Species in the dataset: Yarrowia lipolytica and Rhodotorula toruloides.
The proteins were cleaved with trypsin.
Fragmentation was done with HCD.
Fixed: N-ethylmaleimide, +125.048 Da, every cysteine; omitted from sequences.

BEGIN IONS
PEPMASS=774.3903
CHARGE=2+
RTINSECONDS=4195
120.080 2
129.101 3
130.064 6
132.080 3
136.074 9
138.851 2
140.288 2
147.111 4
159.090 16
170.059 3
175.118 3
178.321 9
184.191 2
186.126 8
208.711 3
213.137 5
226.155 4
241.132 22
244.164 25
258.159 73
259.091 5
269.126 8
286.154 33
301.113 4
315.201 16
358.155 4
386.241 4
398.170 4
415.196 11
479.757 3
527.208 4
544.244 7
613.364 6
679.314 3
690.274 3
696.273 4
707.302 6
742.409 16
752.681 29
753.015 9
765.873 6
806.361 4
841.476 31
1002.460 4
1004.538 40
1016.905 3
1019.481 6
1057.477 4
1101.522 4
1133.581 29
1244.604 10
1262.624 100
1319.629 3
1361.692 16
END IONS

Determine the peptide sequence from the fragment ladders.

A precursor at m/z 774.3903 with charge 2+ means a neutral mass of 1546.766 Da.

y series | from C-terminus | start H2O + H+ (19.018):
y1 147.111: +128.093 = K
y2 244.164: +97.053 = P
y3 315.201: +71.037 = A
y4 386.241: +71.040 = A
y6 613.364: +227.123 = a gap that fits A + R, or L/I + N, or Q + V (order open)
y7 742.409: +129.045 = E
y8 841.476: +99.067 = V
y9 1004.538: +163.062 = Y
y10 1133.581: +129.043 = E
y11 1262.624: +129.043 = E
y12 1361.692: +99.068 = V
Spacing between the final y ion and MH+: 186.08 = W

b-ion ladder, read starting at the N-terminus, from a single proton (1.007):
b2 286.154: +285.147 = a gap that fits E + R, or V + W (order open)
b3 415.196: +129.042 = E
b4 544.244: +129.048 = E
b5 707.302: +163.058 = Y
b6 806.361: +99.059 = V

These singly charged ions give only part of the sequence: WVEEYVE<gap 227.123>AAPK.

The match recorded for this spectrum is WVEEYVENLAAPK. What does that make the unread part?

NL weighs 227.127, for the gap of 227.123.
Total: 1546.767 Da calculated, 1546.766 Da from the precursor.

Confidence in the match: 0.99
Annotated peaks: 147.111 [y1 +K] | 244.164 [y2 +P] | 315.201 [y3 +A] | 386.241 [y4 +A] | 613.364 [y6 +NL] | 742.409 [y7 +E] | 841.476 [y8 +V] | 1004.538 [y9 +Y] | 1133.581 [y10 +E] | 1262.624 [y11 +E] | 1361.692 [y12 +V] | 286.154 [b2 +WV] | 415.196 [b3 +E] | 544.244 [b4 +E] | 707.302 [b5 +Y] | 806.361 [b6 +V] | 129.101 [y1-H2O] | 226.155 [y2-H2O] | 1244.604 [y11-H2O] | 258.159 [a2] | 765.873 [p-NH3++] | 259.091 [int EE] | 136.074 [immonium Y] | 159.090 [immonium W]